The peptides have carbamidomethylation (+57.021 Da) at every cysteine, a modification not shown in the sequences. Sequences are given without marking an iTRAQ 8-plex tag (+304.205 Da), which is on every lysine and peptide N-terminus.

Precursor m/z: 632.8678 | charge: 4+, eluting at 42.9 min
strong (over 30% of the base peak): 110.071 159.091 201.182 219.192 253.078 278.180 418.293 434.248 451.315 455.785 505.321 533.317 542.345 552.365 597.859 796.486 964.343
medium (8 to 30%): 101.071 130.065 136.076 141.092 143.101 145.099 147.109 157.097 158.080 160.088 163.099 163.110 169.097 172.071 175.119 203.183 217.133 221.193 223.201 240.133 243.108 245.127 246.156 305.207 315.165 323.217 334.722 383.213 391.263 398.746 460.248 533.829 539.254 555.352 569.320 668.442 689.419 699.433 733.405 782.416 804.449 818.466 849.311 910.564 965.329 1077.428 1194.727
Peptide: LHIIEVGQPAAGNQPFTK - secure, 99%
Precursor mass error: +1.9 ppm; Matched intensity: 42%; Order taken from the database: P9-Q14
Marked peaks: 451.315 (y1 +K), 552.365 (y2 +T), 699.433 (y3 +F), 796.486 (y4 +P), 398.746 (y4++), 418.293 (b1 +L), 555.352 (b2 +H), 278.180 (b2++), 668.442 (b3 +I), 334.722 (b3++), 391.263 (b4++ +I), 910.564 (b5 +E), 455.785 (b5++), 505.321 (b6++ +V), 533.829 (b7++ +G), 1194.727 (b8 +Q), 597.859 (b8++), 240.133 (int. PAA), 243.108 (int. AGN), 539.254 (int. PAAGNQ), 101.071 (Q immonium), 110.071 (H immonium)

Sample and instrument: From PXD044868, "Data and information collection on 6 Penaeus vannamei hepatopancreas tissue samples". Source organism: Penaeus vannamei. Sample conditions: material: hepatopancreas; treatment: white spot syndrome virus infection; time: 12 h post infection. The proteins had been digested by trypsin. The experiment used Q Exactive HF as its mass spectrometer.